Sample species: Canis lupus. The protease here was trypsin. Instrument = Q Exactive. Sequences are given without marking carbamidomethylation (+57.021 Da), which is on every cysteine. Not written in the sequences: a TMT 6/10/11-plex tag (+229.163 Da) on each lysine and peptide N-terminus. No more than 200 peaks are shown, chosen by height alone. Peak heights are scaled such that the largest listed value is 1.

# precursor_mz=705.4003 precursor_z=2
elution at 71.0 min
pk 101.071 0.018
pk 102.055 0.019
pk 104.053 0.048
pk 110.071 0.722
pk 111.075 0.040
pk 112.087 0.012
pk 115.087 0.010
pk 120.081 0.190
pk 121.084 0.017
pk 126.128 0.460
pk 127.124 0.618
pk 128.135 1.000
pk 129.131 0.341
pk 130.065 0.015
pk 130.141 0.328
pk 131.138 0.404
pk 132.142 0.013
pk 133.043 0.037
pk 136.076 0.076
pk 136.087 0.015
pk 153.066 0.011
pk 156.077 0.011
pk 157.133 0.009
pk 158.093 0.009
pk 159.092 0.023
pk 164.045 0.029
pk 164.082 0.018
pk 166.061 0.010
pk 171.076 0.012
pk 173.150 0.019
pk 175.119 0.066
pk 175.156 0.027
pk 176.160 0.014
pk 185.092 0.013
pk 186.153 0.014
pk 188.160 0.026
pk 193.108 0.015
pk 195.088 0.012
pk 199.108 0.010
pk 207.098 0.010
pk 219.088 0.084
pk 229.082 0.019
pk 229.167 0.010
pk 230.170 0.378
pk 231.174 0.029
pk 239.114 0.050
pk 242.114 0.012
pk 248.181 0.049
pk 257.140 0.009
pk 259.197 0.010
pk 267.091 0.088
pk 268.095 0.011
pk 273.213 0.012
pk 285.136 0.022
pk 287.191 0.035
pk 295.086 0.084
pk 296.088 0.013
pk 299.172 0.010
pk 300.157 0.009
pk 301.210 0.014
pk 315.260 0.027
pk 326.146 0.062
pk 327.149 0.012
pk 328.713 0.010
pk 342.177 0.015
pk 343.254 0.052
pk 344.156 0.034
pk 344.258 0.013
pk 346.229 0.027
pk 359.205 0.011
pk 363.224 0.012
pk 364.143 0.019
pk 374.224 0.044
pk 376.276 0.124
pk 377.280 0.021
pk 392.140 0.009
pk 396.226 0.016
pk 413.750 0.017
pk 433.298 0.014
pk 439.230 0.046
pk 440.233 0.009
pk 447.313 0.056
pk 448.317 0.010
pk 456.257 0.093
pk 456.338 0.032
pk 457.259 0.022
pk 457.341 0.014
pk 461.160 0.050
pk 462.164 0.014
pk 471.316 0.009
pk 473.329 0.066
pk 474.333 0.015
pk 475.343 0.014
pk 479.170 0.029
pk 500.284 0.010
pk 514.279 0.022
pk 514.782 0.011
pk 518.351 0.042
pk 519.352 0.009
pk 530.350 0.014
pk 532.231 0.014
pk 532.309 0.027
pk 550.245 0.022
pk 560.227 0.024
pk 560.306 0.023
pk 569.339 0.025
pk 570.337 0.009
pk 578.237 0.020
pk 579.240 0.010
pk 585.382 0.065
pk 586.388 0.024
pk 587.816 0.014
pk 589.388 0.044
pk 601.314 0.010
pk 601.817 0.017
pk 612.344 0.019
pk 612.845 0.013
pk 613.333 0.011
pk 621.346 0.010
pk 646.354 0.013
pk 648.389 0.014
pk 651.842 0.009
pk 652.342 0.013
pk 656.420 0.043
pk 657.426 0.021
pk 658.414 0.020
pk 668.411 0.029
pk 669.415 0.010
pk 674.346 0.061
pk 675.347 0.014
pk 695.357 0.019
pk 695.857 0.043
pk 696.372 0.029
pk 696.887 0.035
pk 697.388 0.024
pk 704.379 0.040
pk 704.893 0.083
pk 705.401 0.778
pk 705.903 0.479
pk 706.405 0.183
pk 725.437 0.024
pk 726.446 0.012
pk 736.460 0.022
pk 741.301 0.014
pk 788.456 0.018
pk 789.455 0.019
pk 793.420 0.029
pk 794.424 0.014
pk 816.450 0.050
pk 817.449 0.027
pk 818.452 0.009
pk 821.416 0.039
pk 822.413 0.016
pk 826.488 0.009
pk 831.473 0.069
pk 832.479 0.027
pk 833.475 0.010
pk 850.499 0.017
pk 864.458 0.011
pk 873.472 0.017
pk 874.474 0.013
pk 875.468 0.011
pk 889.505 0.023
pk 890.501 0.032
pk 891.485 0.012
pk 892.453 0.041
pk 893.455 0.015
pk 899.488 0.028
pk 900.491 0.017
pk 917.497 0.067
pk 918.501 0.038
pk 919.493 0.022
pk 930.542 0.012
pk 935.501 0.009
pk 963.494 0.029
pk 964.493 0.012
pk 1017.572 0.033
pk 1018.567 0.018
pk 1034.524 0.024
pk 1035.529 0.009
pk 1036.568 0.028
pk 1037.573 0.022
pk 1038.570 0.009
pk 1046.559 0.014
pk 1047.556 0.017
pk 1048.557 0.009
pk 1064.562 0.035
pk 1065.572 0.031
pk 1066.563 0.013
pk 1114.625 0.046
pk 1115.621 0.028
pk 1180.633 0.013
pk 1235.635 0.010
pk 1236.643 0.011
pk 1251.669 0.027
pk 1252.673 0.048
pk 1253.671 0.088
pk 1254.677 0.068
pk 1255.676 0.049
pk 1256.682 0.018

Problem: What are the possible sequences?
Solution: GSWNFAAAK
Est. probability: 0.99

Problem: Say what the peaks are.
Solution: 120.081 -> immonium F | 121.084 -> immonium F 13C | 126.128 -> reporter | 127.124 -> reporter | 128.135 -> reporter | 129.131 -> reporter | 130.141 -> reporter | 131.138 -> reporter | 132.142 -> reporter 13C | 159.092 -> immonium W | 230.170 -> intact tag | 231.174 -> intact tag 13C | 259.197 -> a1 | 287.191 -> b1 | 346.229 -> a2 | 374.224 -> b2 | 376.276 -> y1 | 377.280 -> y1 13C | 447.313 -> y2 | 448.317 -> y2 13C | 518.351 -> y3 | 519.352 -> y3 13C | 532.309 -> a3 | 560.306 -> b3 | 589.388 -> y4 | 646.354 -> a4 | 674.346 -> b4 | 675.347 -> b4 13C | 696.887 -> precursor-NH3²⁺ | 697.388 -> precursor-NH3²⁺ 13C | 705.401 -> precursor²⁺ | 705.903 -> precursor²⁺ 13C | 706.405 -> precursor²⁺ 13C2 | 736.460 -> y5 | 793.420 -> a5 | 794.424 -> a5 13C | 821.416 -> b5 | 822.413 -> b5 13C | 850.499 -> y6 | 864.458 -> a6 | 892.453 -> b6 | 893.455 -> b6 13C | 935.501 -> a7 | 963.494 -> b7 | 964.493 -> b7 13C | 1034.524 -> b8 | 1035.529 -> b8 13C
Another precursor seems to contribute: LLEACTFHTS (2+), giving 207.098 -> y2 | 344.156 -> y3 | 456.338 -> b2 | 585.382 -> b3 | 656.420 -> b4 | 816.450 -> b5 | 917.497 -> b6 | 1064.562 -> b7